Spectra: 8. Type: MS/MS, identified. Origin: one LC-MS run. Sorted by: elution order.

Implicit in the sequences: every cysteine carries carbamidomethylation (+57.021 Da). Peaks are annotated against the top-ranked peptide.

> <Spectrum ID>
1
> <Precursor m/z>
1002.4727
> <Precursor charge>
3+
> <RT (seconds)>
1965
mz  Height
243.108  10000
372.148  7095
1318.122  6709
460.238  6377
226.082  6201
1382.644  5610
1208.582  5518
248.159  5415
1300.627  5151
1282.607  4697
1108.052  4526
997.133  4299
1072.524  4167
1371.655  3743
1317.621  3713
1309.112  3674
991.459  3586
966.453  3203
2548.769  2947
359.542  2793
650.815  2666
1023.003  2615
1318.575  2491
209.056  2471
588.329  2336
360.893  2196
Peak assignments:
- 226.082: b2-NH3+
- 243.108: b2+
- 248.159: y2+
- 372.148: b3+
- 460.238: y4+
- 588.329: y5+
- 650.815: y11++
- 966.453: y17++
- 1023.003: y18++
- 1072.524: y19++
- 1108.052: y20++
- 1208.582: y22++
- 1282.607: y11-H2O+
- 1300.627: y11+
- 1309.112: y24-NH3++
- 1317.621: y24++
- 1318.122: y24++ iso1
- 1371.655: y12+
Sequence: NQEAM(+15.99)NSAVLTSDEKAPDDQKEKPDTK
Confidence: 90%
Modifications: oxidation on M5; Protein: Bifunctional cytochrome P450/NADPH--P450 reductase (BATR1942_01195, A0ABN3Z921); Location: 455-481

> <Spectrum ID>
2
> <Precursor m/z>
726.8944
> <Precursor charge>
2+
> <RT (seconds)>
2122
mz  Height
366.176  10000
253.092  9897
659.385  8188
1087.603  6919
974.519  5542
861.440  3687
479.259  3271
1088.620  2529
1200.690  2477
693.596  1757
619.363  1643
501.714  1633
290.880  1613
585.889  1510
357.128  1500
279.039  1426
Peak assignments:
- 253.092: b2+
- 366.176: b3+
- 479.259: b4+
- 659.385: y6+
- 861.440: y8+
- 974.519: y9+
- 1087.603: y10+
- 1200.690: y11+
Sequence: DHIIISDPKTGTR
Confidence: 90%
Modifications: none; Protein: Spore coat protein GerQ (BATR1942_16855, A0ABM5M289); Location: 140-152

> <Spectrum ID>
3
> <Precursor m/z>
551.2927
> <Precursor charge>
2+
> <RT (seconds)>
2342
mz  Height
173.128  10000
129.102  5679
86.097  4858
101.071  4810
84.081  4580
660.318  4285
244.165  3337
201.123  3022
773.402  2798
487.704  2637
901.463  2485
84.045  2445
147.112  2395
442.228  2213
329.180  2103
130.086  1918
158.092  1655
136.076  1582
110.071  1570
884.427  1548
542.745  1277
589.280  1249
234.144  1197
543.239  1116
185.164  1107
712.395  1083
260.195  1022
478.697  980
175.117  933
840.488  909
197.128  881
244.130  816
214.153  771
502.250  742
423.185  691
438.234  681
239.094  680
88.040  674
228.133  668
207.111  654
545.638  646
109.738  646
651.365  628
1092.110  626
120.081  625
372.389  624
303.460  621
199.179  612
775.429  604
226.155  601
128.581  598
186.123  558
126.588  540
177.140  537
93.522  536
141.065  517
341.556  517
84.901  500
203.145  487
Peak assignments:
- 84.045: imm. E-H2O
- 84.081: imm. K-NH3
- 86.097: imm. L/I
- 101.071: imm. Q
- 129.102: y1-H2O+
- 130.086: y1-NH3+
- 147.112: y1+
- 173.128: a2+
- 201.123: b2+
- 226.155: y2-H2O+
- 228.133: internal VQ
- 244.165: y2+
- 329.180: b3+
- 442.228: y8-H2O++
- 502.250: y4+
- 589.280: y5+
- 660.318: y6+
- 773.402: y7+
- 884.427: y8-NH3+
- 901.463: y8+
Sequence: TVQIASEEPK
Confidence: 99%
Modifications: none; Protein: serine-type D-Ala-D-Ala carboxypeptidase (BATR1942_20790, A0ABN3ZKG2); Location: 144-153

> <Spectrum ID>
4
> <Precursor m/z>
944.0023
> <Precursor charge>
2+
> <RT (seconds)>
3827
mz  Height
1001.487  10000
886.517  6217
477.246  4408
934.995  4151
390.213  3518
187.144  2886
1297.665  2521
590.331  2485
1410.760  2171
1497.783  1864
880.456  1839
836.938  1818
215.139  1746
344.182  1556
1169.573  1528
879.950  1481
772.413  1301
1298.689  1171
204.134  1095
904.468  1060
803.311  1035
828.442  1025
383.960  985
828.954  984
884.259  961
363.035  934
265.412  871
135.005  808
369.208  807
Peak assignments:
- 187.144: a2+
- 204.134: y2+
- 215.139: b2+
- 344.182: b3+
- 390.213: y3+
- 477.246: y4+
- 590.331: y5+
- 772.413: y14++
- 836.938: y15++
- 886.517: y8+
- 934.995: prec-H2O++
- 1001.487: b9+
- 1169.573: b11+
- 1297.665: b12+
- 1410.760: b13+
- 1497.783: b14+
Sequence: TIEVSAERDPAKLSWGK
Confidence: 99%
Modifications: none; Protein: Glyceraldehyde-3-phosphate dehydrogenase (BATR1942_14955, A0ABM5M1G9); Location: 71-87

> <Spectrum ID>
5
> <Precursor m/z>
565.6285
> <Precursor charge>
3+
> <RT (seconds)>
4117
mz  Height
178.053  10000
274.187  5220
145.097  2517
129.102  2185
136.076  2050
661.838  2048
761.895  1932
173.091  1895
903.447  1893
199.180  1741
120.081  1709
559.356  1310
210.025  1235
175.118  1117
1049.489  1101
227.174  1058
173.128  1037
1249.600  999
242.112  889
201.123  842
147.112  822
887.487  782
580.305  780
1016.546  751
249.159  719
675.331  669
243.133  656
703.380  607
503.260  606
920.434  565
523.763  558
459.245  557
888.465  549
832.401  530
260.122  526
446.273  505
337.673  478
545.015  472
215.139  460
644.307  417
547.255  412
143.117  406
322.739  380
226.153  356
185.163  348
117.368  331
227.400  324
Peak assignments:
- 136.076: imm. Y
- 145.097: a2+
- 173.091: b2+
- 175.118: y1+
- 242.112: b3-H2O+
- 260.122: b3+
- 274.187: y2+
- 459.245: y8++
- 523.763: y9++
- 580.305: y10++
- 661.838: y11++
- 761.895: y13++
Sequence: TASLYIEGVSERDVR
Confidence: 99%
Modifications: none; Protein: DNA-directed RNA polymerase subunit epsilon (rpoY, A0ABN3Z7T3); Location: 20-34

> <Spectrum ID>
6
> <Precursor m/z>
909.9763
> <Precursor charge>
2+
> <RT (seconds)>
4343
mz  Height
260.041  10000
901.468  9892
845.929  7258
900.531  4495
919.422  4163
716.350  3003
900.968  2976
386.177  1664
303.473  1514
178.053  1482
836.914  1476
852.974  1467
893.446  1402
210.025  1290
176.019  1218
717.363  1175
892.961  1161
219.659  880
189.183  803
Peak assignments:
- 386.177: b3+
- 716.350: b12++
- 717.363: b6+
- 836.914: b14++
- 900.531: y7+
- 900.968: prec-H2O++
- 901.468: prec-NH3++
- 919.422: b8+
Sequence: NRDFALSDQIRDQLK
Confidence: 90%
Modifications: none; Protein: Cysteine--tRNA ligase (cysS, A0ABM5M3E5); Location: 433-447

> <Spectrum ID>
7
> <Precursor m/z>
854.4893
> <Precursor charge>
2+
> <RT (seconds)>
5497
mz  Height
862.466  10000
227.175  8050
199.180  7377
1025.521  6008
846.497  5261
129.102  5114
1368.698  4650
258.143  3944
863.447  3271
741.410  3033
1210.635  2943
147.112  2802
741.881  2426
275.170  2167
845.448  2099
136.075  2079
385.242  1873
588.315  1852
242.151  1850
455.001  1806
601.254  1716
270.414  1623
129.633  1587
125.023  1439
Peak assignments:
- 129.102: y1-H2O+
- 136.075: imm. Y
- 147.112: y1+
- 199.180: a2+
- 227.175: b2+
- 242.151: internal IQ
- 258.143: y2-NH3+
- 275.170: y2+
- 385.242: internal LLGT
- 741.410: y13++
- 845.448: y7-NH3+
- 846.497: b8+
- 862.466: y7+
- 1025.521: y8+
- 1210.635: y10+
- 1368.698: y12+
Sequence: LLLGTGKYPTFEIQK
Confidence: 99%
Modifications: none; Protein: Thiazole synthase (thiG, A0ABM5LUS8); Location: 13-27

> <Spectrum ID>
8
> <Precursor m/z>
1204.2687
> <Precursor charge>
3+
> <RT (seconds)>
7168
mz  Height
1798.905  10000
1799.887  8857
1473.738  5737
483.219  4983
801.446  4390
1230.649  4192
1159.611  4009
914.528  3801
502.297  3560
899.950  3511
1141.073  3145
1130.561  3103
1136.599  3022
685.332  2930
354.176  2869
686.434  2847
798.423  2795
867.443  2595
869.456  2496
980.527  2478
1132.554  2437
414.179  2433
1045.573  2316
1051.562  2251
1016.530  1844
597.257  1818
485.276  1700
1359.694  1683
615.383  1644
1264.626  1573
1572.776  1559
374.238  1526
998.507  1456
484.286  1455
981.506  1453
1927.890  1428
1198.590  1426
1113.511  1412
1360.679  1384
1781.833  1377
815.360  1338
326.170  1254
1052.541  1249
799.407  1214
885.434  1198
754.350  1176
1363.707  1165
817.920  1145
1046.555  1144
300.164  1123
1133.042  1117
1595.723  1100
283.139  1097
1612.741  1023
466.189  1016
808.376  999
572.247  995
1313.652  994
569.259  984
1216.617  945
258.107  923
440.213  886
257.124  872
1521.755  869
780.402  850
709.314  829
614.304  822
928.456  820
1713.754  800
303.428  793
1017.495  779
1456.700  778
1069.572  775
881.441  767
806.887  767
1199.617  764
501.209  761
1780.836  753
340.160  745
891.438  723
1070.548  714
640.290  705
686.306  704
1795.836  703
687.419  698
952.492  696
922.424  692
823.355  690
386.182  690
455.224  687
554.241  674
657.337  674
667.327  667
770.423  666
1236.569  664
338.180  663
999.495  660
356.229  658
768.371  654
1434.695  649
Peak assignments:
- 257.124: internal QQ
- 258.107: internal QE
- 283.139: internal PQG
- 326.170: internal PEV
- 340.160: internal NPQ
- 354.176: internal PQQ
- 356.229: y3-H2O+
- 374.238: y3+
- 414.179: internal PQGM
- 440.213: internal PEVN
- 483.219: internal PQQE
- 484.286: y4-H2O+
- 485.276: y4-NH3+
- 501.209: internal PQGMS
- 502.297: y4+
- 569.259: internal PEVNE
- 572.247: internal PQGMSA
- 614.304: b6+
- 615.383: y5+
- 640.290: internal PEVNEA
- 709.314: internal PQQEPE
- 754.350: b8-H2O+
- 801.446: y7+
- 867.443: b9-H2O+
- 891.438: y16-NH3++
- 899.950: y16++
- 914.528: y8+
- 980.527: b10-H2O+
- 981.506: b10-NH3+
- 1045.573: y9+
- 1051.562: b11-H2O+
- 1052.541: b11-NH3+
- 1069.572: b11+
- 1132.554: y20-NH3++
- 1141.073: y20++
- 1159.611: y10+
- 1198.590: prec-NH3+++
- 1199.617: b12-NH3+
- 1230.649: y11+
- 1313.652: b13-NH3+
- 1359.694: y12+
- 1456.700: y13-NH3+
- 1473.738: y13+
- 1798.905: y16+
Sequence: TVPQGMSALLAFNPQQEPEVNEANMLDAIQQVK
Confidence: 90%
Not ruled out: TVPQGMASLLAFNPQQEPEVNEANMLDAIQQVK (5%)
Modifications: none; Protein: Dihydroxyacetone/glyceraldehyde kinase (BATR1942_05715, A0ABM5LWF2); Location: 422-454

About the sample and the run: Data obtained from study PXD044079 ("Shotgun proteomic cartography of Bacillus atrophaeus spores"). Origin (species): Bacillus atrophaeus ATCC 9372. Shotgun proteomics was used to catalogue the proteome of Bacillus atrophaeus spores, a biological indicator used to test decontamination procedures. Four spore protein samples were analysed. Recorded for this sample: strain: ATCC 9372; material: spores; extract: SDS-PAGE single band, trypsin digest. The digestion used trypsin. Data acquired on Q Exactive HF.